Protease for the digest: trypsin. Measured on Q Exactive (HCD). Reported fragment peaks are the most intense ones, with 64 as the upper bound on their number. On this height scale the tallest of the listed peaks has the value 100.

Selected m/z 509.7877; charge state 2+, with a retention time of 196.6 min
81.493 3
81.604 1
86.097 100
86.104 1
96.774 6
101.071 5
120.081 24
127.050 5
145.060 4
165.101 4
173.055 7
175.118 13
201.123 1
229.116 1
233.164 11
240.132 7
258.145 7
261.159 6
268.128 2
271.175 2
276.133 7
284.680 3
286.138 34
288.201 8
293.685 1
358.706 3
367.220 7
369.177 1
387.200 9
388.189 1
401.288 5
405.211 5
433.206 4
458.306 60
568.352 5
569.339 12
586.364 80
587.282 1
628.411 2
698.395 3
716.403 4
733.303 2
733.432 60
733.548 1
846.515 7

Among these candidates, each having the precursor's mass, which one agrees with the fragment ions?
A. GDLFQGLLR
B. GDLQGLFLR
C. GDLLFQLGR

Option A: GDLFQGLLR. b and y ions with a match: 12 for A, 7 for B and 6 for C.

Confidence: very strong
Identified fragments: 175.118: y1, 288.201: y2, 401.288: y3, 458.306: y4, 586.364: y5, 293.685: y5(2+), 733.432: y6, 367.220: y6(2+), 846.515: y7, 173.055: b2, 286.138: b3, 433.206: b4, 271.175: y2-NH3, 569.339: y5-NH3, 716.403: y6-NH3, 358.706: y6-NH3(2+), 268.128: b3-H2O, 145.060: a2, 258.145: a3, 405.211: a4, 201.123: internal DL-CO, 229.116: internal DL, 233.164: internal LF-CO, 261.159: internal LF, 276.133: internal FQ, 86.097: imm. L/I, 101.071: imm. Q, 120.081: imm. F